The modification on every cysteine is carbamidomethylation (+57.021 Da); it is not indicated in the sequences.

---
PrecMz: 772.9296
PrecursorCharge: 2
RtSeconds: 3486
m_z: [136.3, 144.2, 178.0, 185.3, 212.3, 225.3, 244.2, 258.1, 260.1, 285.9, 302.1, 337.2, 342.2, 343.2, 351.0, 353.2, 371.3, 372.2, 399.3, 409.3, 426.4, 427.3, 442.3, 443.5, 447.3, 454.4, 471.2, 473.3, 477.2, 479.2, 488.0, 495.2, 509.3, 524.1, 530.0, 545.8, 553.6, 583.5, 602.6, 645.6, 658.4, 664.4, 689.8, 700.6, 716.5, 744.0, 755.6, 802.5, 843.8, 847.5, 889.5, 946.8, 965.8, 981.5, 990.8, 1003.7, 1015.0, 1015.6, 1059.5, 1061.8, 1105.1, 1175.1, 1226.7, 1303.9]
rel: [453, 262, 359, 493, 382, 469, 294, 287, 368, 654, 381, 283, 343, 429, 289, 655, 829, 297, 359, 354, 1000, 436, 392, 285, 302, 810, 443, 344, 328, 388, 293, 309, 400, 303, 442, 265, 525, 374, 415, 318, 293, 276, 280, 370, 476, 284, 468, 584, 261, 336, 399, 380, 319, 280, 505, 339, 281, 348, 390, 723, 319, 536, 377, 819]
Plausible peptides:
1. LKELATSLDIDQAK 99%
Modifications: none | Elemental formula: C67H117N17O24 | Calculated mass: 1543.8457 Da | Explained intensity: 24% | Protein: Thioredoxin-like fold domain-containing protein (DR_0753, Q9RWB6)
Identified fragments: [(225.3, "b2-NH3"), (371.3, "b3"), (372.2, "b3 isotope"), (664.4, "b12²⁺"), (689.8, "y6"), (716.5, "y13²⁺"), (802.5, "y7"), (889.5, "y8"), (990.8, "y9"), (1061.8, "y10"), (1175.1, "y11"), (1303.9, "y12")]

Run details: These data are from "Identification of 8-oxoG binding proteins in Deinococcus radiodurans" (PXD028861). The sample originates from Deinococcus radiodurans R1 = ATCC 13939 = DSM 20539. Sample details: strain: R1 (ATCC 13939); material: whole-cell lysate; genotype: wild type; treatment: 8-oxoG-modified RNA bait; medium: TGY; time: harvested at OD600 0.8; extract: RNA affinity pull-down eluate. Digestion protease: trypsin. The fragments were produced by HCD. Fragment tolerance: 0.5 m/z.